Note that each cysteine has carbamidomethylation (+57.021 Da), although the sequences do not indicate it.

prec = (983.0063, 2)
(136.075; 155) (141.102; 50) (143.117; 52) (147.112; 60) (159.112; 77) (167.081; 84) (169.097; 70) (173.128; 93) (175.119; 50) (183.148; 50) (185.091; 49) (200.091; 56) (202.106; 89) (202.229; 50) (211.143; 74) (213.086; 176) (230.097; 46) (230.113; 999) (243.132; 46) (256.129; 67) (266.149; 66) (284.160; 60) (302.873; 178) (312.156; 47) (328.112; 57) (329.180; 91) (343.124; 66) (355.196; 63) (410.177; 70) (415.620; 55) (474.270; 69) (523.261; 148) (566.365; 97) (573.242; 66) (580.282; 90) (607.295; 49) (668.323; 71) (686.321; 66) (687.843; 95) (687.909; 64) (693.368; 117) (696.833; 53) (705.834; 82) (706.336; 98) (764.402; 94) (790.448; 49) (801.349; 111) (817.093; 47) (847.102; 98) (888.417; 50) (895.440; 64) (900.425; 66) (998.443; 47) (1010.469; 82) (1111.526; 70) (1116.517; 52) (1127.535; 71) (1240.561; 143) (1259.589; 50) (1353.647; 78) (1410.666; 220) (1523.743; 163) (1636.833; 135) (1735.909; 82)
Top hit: ASHNIGIAMDTELGLIVPN
Posterior probability: 99%
Next best: n/a
Mods: none; Precursor error: -2.9 ppm; Bonds covered: 14 of 18; From protein: Lipoamide acyltransferase component of branched-chain alpha-keto acid dehydrogenase complex, mitochondrial (Dbt, P53395); Taxon: Mus musculus; Precursor neutral mass: 1963.998 Da; Termini: one end was not made by the enzyme
Explained peaks:
(136.075; 155)(?) (141.102; 50)(?) (143.117; 52)(?) (147.112; 60)(?) (159.112; 77)(?) (167.081; 84)(?) (169.097; 70)(?) (173.128; 93)(?) (175.119; 50)(?) (183.148; 50)(?) (185.091; 49)(?) (200.091; 56)(?) (202.106; 89)(?) (202.229; 50)(?) (211.143; 74)(?) (213.086; 176)(y2-NH3) (230.097; 46)(?) (230.113; 999)(y2) (243.132; 46)(internal EL) (256.129; 67)(?) (266.149; 66)(?) (284.160; 60)(?) (302.873; 178)(?) (312.156; 47)(y3-NH3) (328.112; 57)(?) (329.180; 91)(y3) (343.124; 66)(?) (355.196; 63)(?) (410.177; 70)(b4) (415.620; 55)(?) (474.270; 69)(?) (523.261; 148)(b5) (566.365; 97)(?) (573.242; 66)(?) (580.282; 90)(b6) (607.295; 49)(?) (668.323; 71)(b13-H2O^2+) (686.321; 66)(?) (687.843; 95)(?) (687.909; 64)(?) (693.368; 117)(b7) (696.833; 53)(b14-H2O^2+) (705.834; 82)(b14^2+) (706.336; 98)(b14^2+ iso1) (764.402; 94)(b8) (790.448; 49)(?) (801.349; 111)(?) (817.093; 47)(?) (847.102; 98)(?) (888.417; 50)(?) (895.440; 64)(b9) (900.425; 66)(?) (998.443; 47)(?) (1010.469; 82)(b10) (1111.526; 70)(b11) (1116.517; 52)(?) (1127.535; 71)(?) (1240.561; 143)(b12) (1259.589; 50)(?) (1353.647; 78)(b13) (1410.666; 220)(b14) (1523.743; 163)(b15) (1636.833; 135)(b16) (1735.909; 82)(b17)

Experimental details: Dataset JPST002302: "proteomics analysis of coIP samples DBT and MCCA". Taxon: Mus musculus. Recorded for this sample: treatment: anti-DBT antibody pull-down. The digest was prepared with trypsin. Fragmentation was carried out by HCD, with Q Exactive as the instrument.